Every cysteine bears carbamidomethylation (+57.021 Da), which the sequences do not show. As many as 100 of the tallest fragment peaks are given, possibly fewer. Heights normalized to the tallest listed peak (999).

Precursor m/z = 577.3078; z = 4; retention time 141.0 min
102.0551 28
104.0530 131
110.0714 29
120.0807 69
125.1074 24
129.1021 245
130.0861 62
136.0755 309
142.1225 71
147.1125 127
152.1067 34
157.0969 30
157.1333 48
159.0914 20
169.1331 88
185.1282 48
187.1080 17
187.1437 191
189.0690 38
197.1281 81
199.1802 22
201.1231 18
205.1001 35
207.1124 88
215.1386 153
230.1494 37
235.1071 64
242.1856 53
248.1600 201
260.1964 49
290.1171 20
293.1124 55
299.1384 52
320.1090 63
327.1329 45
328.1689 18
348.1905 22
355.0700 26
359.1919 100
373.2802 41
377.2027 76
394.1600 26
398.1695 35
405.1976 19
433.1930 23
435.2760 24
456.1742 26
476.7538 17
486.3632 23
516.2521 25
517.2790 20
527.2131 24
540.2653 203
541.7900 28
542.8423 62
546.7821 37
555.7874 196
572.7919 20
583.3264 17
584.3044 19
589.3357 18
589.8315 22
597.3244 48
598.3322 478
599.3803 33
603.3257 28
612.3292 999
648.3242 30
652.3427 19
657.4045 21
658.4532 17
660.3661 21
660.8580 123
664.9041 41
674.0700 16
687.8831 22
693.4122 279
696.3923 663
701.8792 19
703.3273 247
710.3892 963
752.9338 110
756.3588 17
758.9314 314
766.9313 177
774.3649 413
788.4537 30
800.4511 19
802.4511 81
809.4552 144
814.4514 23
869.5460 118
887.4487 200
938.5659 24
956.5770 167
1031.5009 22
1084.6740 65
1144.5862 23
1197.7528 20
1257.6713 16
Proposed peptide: RLEAYYRASIPVIAYYETK
Posterior probability: 0.99
Modified residues: none | Formula: C108H164N26O30 | Precursor error: -3.7 ppm | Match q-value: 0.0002 | Organism: Homo sapiens | Neutral mass: 2305.202 Da | Order taken from the database: R1-R7, A8-S9
Matched peaks: 612.3292 = b10++ | 710.3892 = b12++ | 774.3649 = y6 | 136.0755 = imm(Y) | 703.3273 = y5 | 129.1021 = y1-H2O | 540.2653 = y4 | 248.1600 = y2 | 887.4487 = y7 | 555.7874 = b9++ | 766.9313 = b13++ | 147.1125 = y1 | 660.8580 = b11++ | 359.1919 = y3-H2O | 207.1124 = internal AY-CO | 169.1331 = internal PV-CO | 802.4511 = b14++ | 197.1281 = internal PV | 377.2027 = y3 | 235.1071 = internal AY | 130.0861 = y1-NH3 | 293.1124 = internal YE | 299.1384 = internal YY-CO | 185.1282 = internal IA | 157.1333 = internal IA-CO | 327.1329 = internal YY | 230.1494 = y2-H2O | 546.7821 = b9-H2O++ | 398.1695 = internal AYY | 102.0551 = imm(E) | 603.3257 = b10-H2O++ | 394.1600 = internal YET | 456.1742 = internal YYE | 527.2131 = internal EAYY | 348.1905 = internal IAY | 701.8792 = b12-NH3++ | 652.3427 = b11-NH3++ | 201.1231 = internal SI | 756.3588 = y6-H2O | 476.7538 = b7++

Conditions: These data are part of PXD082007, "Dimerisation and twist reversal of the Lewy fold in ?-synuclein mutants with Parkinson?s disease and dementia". The sample material stems from Homo sapiens. Recorded for this sample: material: brain; extract: sarkosyl-insoluble fraction; method: label-free LC-MS/MS, Q Exactive Plus. The peptides result from digestion with trypsin. Fragmentation mode: HCD.